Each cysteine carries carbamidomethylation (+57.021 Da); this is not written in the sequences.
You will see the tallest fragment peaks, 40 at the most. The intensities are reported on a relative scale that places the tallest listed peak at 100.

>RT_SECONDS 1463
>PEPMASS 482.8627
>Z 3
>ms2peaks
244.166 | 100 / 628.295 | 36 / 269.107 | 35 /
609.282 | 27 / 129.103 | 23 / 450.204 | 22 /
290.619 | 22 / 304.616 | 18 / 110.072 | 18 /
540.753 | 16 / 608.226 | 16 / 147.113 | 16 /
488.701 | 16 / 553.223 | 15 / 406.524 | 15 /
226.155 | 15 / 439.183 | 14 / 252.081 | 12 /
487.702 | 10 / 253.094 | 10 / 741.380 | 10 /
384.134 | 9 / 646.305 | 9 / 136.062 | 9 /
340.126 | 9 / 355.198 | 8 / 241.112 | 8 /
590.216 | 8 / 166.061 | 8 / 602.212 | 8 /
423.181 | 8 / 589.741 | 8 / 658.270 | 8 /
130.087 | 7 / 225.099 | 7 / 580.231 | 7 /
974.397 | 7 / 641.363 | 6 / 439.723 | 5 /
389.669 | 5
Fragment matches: 110.07 imm H, 129.10 y1-18, 130.09 y1-17, 147.11 y1, 225.10 internal SH, 226.16 y2-18, 241.11 a2, 244.17 y2, 253.09 internal HD, 269.11 b2, 304.62 b5(2+), 340.13 internal HDS, 355.20 y3-18, 384.13 b3, 389.67 b7(2+), 439.18 y11(3+), 439.72 y8-98(2+), 450.20 precursor-98(3+), 540.75 y10-98(2+), 553.22 b10-98(2+), 580.23 a5, 589.74 y10(2+), 590.22 b5-18, 602.21 b10(2+), 608.23 b5, 609.28 y11-98(2+), 628.30 y6-98, 658.27 y11(2+), 741.38 y7-98
Putative IDs:
1. MHDSHLGS[Phospho]EEPK: 0.99
PTMs: phosphorylation on S8 | Elemental formula: C56H88N17O24PS | Monoisotopic mass: 1445.5646 Da | From protein: Excitatory amino acid transporter 2 (SLC1A2, P43004) | Protein positions: 18-29 | Taxon: Homo sapiens | Neutral mass: 1445.566 Da | Order not shown by the fragments: S4-H5, L6-G7, S8-E10

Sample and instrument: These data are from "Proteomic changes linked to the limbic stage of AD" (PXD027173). In terms of species, the sample is from Homo sapiens. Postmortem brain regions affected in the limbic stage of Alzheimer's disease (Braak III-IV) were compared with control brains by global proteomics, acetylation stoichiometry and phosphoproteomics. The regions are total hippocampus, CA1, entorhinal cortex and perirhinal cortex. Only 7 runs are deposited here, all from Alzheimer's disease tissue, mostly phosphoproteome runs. The sample: material: brain tissue, hippocampal formation; clinical group: Alzheimer's disease (Braak stage III-IV); extract: Fe(III)-IMAC phosphopeptide enrichment. Digestion: trypsin. These are HCD spectra acquired on Q Exactive HF.